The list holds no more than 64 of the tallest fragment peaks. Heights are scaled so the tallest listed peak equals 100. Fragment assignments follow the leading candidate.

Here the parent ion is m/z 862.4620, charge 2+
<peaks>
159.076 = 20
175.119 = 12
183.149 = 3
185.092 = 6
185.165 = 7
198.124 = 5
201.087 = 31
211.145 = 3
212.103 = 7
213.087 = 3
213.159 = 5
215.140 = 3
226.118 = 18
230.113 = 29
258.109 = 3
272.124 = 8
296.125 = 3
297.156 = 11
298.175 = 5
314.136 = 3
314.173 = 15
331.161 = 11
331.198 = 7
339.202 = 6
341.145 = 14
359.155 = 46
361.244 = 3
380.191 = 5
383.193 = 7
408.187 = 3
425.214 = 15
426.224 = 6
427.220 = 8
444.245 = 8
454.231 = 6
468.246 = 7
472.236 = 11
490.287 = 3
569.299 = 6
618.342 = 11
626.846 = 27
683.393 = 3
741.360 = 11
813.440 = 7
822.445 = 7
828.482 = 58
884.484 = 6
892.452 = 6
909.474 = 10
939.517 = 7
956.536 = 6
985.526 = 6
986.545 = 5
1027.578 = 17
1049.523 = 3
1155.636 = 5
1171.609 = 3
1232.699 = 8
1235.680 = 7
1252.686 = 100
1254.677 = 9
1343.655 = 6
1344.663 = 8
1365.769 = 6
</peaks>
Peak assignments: 159.076: b2, 183.149: int. LP-CO, 198.124: int. PQ-CO, 201.087: int. AE, 211.145: int. LP, 212.103: b3-H2O, 215.140: int. TL, 226.118: int. PQ, 230.113: b3, 258.109: int. QE, 272.124: int. AAE, 297.156: int. PQA, 314.173: int. AEL, 331.161: a4, 339.202: int. LPQ, 341.145: b4-H2O, 359.155: b4, 361.244: y3, 425.214: int. PQAQ, 444.245: a5, 454.231: b5-H2O, 468.246: int. ELPQ, 472.236: b5, 490.287: y4, 618.342: y5, 626.846: y11²⁺, 683.393: y12²⁺, 828.482: y7, 939.517: y8-NH3, 956.536: y8, 1027.578: y9, 1155.636: y10, 1252.686: y11, 1365.769: y12
Candidates, best first:
  SAAELPQAQPLQETLK (0.99)
Elemental formula: C75H126N20O26; Calculated mass: 1722.9152 Da; Error: -3.3 ppm; Bonds covered: 11 of 15; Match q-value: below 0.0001; Protein: YdhG-like domain-containing protein (SPO3485, Q5LMS7); Location: 34-49; Organism: Ruegeria pomeroyi; Neutral mass: 1722.909 Da
Another precursor seems to contribute: LEHGDWTAPALVEER (2+), giving 175.119: y1, 380.191: b3, 813.440: y7, 884.484: y8, 985.526: y9, 1171.609: y10, 1343.655: y12

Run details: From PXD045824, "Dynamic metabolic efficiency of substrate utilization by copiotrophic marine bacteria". The study covers Alteromonas macleodii and Ruegeria pomeroyi DSS-3. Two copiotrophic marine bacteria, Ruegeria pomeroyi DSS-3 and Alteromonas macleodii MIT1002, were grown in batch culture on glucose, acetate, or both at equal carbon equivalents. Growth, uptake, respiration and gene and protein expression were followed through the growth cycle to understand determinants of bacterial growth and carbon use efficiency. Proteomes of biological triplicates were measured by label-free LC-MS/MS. Proteins were cut into peptides with trypsin. Tandem mass spectra were obtained on Orbitrap Fusion.